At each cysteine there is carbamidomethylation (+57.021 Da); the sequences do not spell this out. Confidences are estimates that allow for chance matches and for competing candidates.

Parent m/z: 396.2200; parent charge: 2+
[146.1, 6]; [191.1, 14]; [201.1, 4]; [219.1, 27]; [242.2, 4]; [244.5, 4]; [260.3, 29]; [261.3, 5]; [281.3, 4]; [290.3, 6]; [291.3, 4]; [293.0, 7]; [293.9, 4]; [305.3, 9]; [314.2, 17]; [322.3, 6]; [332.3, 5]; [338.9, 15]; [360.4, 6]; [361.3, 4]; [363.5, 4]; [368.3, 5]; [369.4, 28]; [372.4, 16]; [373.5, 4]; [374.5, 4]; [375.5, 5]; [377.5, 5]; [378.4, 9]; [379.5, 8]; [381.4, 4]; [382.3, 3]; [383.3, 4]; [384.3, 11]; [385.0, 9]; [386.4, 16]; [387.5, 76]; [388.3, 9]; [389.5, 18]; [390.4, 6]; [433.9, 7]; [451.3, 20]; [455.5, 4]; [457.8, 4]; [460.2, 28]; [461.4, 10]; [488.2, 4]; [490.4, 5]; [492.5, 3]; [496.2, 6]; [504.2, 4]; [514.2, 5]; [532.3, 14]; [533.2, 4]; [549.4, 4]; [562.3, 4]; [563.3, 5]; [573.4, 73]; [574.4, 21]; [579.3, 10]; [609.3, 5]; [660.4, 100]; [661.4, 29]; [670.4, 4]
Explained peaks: y2+ +IK = 260.3; y4+ +AE = 460.2; y5+ +L = 573.4; y6+ +S = 660.4; b2+ +MS = 219.1; b3+ +L = 332.3; b5+ +AE = 532.3; y2-H2O+ = 242.2; b2-H2O+ = 201.1; b3-H2O+ = 314.2; b5-H2O+ = 514.2; a2+ = 191.1; p-H2O++ = 387.5; y4+ 13C = 461.4; b5+ 13C = 533.2; y5+ 13C = 574.4; y6+ 13C = 661.4
Ranking:
- MSLAEIK (99%)
Calculated mass: 790.4259 Da; Error: -0.5 ppm; Bonds covered: 4 of 6

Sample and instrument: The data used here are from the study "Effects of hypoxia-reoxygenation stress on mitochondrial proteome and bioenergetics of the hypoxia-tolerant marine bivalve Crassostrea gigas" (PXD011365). Source species: Magallana gigas. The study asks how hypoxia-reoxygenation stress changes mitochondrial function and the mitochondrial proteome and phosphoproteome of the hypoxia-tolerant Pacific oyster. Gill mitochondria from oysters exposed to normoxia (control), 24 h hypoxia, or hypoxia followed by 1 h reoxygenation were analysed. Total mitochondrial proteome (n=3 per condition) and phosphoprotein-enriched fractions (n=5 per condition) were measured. Conditions of this sample: material: gill mitochondria; extract: phosphoprotein-enriched mitochondrial proteins. Proteolysis: trypsin. Fragment tolerance: 0.5 m/z.